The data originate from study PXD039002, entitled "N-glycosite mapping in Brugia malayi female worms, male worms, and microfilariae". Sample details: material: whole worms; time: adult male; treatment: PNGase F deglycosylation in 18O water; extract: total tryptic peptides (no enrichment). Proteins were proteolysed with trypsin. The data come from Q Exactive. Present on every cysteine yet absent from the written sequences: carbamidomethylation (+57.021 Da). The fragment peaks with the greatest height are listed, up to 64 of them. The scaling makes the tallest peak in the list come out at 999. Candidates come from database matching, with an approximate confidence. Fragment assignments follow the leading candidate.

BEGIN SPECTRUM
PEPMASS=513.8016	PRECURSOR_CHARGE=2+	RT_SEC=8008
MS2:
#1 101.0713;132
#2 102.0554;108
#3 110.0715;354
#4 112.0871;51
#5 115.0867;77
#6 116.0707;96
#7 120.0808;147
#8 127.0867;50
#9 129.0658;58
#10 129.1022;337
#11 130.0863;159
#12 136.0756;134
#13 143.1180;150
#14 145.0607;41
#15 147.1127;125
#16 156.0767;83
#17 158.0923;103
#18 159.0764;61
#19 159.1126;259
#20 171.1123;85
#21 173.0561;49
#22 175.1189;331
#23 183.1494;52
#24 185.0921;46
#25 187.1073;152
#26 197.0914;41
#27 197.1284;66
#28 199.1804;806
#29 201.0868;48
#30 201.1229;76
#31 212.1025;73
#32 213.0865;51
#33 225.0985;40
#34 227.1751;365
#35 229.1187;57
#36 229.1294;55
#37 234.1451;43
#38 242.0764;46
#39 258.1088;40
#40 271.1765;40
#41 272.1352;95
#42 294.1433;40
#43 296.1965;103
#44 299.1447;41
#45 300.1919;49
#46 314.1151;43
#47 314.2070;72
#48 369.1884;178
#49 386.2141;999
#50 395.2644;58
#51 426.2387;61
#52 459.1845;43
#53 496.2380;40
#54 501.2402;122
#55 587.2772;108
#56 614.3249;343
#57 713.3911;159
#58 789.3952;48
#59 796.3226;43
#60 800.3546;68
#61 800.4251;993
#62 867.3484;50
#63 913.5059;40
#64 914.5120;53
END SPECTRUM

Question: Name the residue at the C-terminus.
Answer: Arginine [R].

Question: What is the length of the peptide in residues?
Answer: Residue count: 9.

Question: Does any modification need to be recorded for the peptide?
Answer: No reportable modification.

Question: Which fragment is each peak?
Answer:
- 175.1189: y1
- 386.2141: y3
- 501.2402: y4
- 614.3249: y5
- 713.3911: y6
- 800.4251: y7
- 913.5059: y8
- 227.1751: b2
- 314.2070: b3
- 158.0923: y1-NH3
- 272.1352: y2-NH3
- 369.1884: y3-NH3
- 296.1965: b3-H2O
- 395.2644: b4-H2O
- 199.1804: a2
- 159.1126: int. SV-CO
- 185.0921: int. DP-CO
- 187.1073: int. SV
- 201.1229: int. LS
- 212.1025: int. PN
- 213.0865: int. DP
- 229.1187: int. LD
- 300.1919: int. LSV
- 112.0871: imm R-NH3

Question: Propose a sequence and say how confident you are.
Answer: ILSVLDPNR (99%)